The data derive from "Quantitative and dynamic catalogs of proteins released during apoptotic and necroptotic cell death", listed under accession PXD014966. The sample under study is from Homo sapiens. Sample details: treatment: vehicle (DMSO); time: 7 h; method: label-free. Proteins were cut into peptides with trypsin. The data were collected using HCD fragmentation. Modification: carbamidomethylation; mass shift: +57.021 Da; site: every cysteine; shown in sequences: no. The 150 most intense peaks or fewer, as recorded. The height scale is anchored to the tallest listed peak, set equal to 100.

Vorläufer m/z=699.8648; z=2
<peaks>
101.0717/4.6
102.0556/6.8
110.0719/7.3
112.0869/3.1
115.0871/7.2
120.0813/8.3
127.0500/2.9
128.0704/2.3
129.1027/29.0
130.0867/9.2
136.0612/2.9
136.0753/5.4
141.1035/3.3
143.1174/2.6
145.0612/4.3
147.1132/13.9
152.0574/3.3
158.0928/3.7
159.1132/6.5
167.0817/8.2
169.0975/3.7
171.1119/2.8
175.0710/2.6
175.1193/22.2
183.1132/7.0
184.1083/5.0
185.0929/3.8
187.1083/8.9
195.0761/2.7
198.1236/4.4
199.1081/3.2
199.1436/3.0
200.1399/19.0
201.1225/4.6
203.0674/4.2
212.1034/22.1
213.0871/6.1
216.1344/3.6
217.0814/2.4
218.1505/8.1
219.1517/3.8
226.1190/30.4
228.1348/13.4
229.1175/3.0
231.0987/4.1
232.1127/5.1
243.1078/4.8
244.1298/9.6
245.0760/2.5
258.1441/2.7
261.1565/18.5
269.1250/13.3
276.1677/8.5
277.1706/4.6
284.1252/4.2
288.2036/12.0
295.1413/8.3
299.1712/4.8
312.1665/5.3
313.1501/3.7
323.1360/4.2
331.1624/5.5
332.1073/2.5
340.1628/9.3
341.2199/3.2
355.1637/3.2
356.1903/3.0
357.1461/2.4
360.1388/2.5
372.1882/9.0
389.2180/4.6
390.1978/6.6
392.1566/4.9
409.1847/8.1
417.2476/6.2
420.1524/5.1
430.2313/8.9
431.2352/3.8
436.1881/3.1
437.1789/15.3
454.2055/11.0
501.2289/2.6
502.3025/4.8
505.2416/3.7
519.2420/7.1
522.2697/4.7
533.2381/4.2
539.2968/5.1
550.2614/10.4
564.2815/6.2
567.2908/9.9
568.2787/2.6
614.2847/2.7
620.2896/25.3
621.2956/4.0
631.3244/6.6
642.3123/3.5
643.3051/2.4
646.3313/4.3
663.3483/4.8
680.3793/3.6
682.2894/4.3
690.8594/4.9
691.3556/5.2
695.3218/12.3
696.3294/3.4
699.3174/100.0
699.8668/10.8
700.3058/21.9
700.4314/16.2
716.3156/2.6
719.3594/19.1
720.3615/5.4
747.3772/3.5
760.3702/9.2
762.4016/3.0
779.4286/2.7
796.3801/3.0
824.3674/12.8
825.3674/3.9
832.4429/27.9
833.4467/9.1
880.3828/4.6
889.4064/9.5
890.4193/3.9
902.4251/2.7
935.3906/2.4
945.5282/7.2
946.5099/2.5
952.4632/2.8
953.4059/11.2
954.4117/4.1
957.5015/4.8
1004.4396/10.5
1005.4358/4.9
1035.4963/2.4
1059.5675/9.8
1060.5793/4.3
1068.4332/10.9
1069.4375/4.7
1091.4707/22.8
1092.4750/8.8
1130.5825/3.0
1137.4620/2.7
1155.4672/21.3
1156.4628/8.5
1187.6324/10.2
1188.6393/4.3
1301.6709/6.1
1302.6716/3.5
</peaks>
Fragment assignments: 102.0556 immonium E, 129.1027 y1-H2O, 130.0867 y1-NH3, 147.1132 y1, 184.1083 a2, 195.0761 b2-NH3, 212.1034 b2, 243.1078 int(NGA), 244.1298 y2-NH3, 261.1565 y2, 269.1250 b3, 299.1712 int(ANI), 312.1665 a4, 323.1360 b4-NH3, 340.1628 b4, 341.2199 int(NIL), 360.1388 int(TEE), 372.1882 y3-H2O, 390.1978 y3, 437.1789 b5-NH3, 454.2055 b5, 501.2289 y4-H2O, 519.2420 y4, 539.2968 a6, 550.2614 b6-NH3, 567.2908 b6, 620.2896 y5, 621.2956 y5 M+1, 663.3483 b7-NH3, 680.3793 b7, 690.8594 prec-H2O(2+), 691.3556 prec-NH3(2+), 699.8668 prec(2+), 719.3594 y6, 720.3615 y6 M+1, 832.4429 y7, 833.4467 y7 M+1, 945.5282 y8, 1059.5675 y9, 1060.5793 y9 M+1, 1187.6324 y11, 1188.6393 y11 M+1, 1301.6709 y12, 1302.6716 y12 M+1
Rank 1: PNGANILVTEENK (0.99)
Modified residues: none
Calculated monoisotopic mass: 1397.7151 Da
Mass error: -0.0 ppm
Intensity explained: 35%
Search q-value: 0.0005
Observed mass: 1397.715 Da
Order taken from the database: none